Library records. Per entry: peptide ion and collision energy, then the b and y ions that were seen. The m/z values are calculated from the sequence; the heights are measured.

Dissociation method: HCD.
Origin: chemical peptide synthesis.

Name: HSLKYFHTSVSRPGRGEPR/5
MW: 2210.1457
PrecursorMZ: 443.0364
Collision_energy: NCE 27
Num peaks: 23
175.1190 37 y1
225.0982 23 b2
256.8086 3 y7^3
272.1717 49 y2
315.1739 8 b5^2
338.1823 7 b3
384.7092 12 y7^2
388.7081 10 b6^2
399.8864 16 y11^3
433.5690 96 y12^3
457.2376 26 b7^2
458.2358 7 y4
466.2773 6 b4
479.2553 100 y13^3
481.9212 4 b12^3
514.2722 14 b13^3
528.2781 63 y14^3
582.6325 46 y15^3
599.3260 7 y11^2
614.3369 4 y5
625.3309 20 y16^3
649.8499 8 y12^2
776.4090 7 b6

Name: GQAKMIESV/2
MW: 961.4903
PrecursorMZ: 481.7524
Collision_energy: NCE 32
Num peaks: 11
118.0863 78 y1
186.0873 44 b2
205.1183 100 y2
257.1244 15 b3
385.2194 9 b4
516.2599 31 b5
629.3439 28 b6
706.3804 7 y6
758.3865 22 b7
777.4175 25 y7
845.4186 8 b8

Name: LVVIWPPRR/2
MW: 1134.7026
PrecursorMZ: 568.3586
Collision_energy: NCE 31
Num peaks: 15
175.1190 43 y1
213.1598 75 b2
263.1664 17 y4^2
312.2282 86 b3
356.2061 19 y5^2
412.7481 17 y6^2
425.3122 22 b4
428.2728 5 y3
462.2823 56 y7^2
511.8165 14 y8^2
525.3256 100 y4
711.4049 46 y5
824.4890 23 y6
923.5574 18 y7
961.5982 12 b8